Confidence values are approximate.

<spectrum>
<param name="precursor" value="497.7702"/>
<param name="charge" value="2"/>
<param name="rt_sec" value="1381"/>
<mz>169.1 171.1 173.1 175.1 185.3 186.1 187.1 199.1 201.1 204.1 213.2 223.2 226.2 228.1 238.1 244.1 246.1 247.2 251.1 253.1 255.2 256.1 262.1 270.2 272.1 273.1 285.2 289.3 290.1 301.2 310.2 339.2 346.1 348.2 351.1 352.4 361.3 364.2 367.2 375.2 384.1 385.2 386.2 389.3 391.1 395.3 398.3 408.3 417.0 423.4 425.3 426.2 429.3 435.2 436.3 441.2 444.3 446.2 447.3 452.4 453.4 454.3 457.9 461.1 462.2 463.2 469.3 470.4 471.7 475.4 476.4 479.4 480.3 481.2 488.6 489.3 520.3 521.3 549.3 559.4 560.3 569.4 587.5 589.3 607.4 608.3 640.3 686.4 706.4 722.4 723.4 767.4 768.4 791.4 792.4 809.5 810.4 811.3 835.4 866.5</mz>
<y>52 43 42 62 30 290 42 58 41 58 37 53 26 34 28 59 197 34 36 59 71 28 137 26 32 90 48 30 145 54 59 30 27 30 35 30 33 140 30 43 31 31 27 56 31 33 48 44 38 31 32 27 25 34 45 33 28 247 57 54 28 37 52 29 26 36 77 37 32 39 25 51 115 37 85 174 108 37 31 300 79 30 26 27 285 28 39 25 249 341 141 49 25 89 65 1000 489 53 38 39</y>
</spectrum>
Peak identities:
- b2-NH3, 169.1
- y1, 175.1
- b2, 186.1
- y2-H2O, 228.1
- y2, 246.1
- b3-H2O, 255.2
- b3, 273.1
- y3, 375.2
- b4, 436.3
- y4, 446.2
- y4 isotope, 447.3
- precursor-H2O++, 488.6
- b5, 549.3
- y5, 559.4
- y5 isotope, 560.3
- y6, 722.4
- y6 isotope, 723.4
- y7-H2O, 791.4
- y7, 809.5
- y7 isotope, 810.4
Peptide matches:
1. GKSYIAEAR [0.99]
Mods: none
Precursor mass error: +1.5 ppm
Intensity explained: 48%
Cleavages seen: 7 of 8
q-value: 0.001
Neutral mass: 993.526 Da
Residues the ladder does not order: G1-K2

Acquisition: The sample: organism: enrichment culture (Acetobacterium wieringae and Comamonas sp.); material: cells; medium: H2/bicarbonate minimal medium; treatment: no isoprene; time: 10 days. The enzyme used for digestion was trypsin. For these measurements the instrument was Orbitrap Fusion Lumos and fragmentation was done by HCD. Fragment m/z values are accurate only to about 0.5.